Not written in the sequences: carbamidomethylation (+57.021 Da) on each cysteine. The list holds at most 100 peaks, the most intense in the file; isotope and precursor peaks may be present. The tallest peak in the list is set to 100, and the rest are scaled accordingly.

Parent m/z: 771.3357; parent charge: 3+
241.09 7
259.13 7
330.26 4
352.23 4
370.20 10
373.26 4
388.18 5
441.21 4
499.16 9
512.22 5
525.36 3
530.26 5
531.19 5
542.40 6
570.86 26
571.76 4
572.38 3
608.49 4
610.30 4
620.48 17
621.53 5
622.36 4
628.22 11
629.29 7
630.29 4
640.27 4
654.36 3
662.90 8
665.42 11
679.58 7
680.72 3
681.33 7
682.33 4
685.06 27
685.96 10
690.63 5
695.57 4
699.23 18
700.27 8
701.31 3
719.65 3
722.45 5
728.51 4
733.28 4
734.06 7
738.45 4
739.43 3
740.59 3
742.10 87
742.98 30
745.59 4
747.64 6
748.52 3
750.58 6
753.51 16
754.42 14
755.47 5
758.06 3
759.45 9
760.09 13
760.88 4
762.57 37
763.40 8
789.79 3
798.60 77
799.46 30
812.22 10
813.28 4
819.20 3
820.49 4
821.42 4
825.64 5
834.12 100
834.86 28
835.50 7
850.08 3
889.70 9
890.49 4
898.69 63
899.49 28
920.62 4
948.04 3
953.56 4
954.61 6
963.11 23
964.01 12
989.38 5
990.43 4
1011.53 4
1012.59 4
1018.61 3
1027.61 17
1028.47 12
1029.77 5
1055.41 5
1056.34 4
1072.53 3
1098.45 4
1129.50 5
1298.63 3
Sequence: EEEEEALNEVGYDDIGGCRK [99%]
PTMs: only the fixed ones | Elemental formula: C94H146N26O40S | Backbone bonds with an ion: 9 of 19 | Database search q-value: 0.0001
Fragment matches: {"241.09": "b2-H2O", "259.13": "b2", "370.20": "b3-H2O", "388.18": "b3", "499.16": "b4-H2O", "570.86": "y10 2+", "620.48": "y11 2+", "628.22": "b5-H2O", "685.06": "y12 2+", "699.23": "b6-H2O", "700.27": "b6-H2O iso1", "742.10": "y13 2+", "798.60": "y14 2+", "812.22": "b14 2+ or b7-H2O", "834.12": "y15 2+", "889.70": "y16-H2O 2+", "898.69": "y16 2+", "963.11": "y17 2+", "1027.61": "y18 2+", "1055.41": "b9-H2O"}

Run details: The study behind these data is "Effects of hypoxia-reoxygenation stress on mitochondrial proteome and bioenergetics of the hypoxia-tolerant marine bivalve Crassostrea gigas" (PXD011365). Sample from Magallana gigas. Recorded for this sample: material: gill mitochondria; extract: phosphoprotein-enriched mitochondrial proteins. Enzymatic digestion was performed using trypsin. Fragment masses are of low resolution, good to about 0.5 m/z.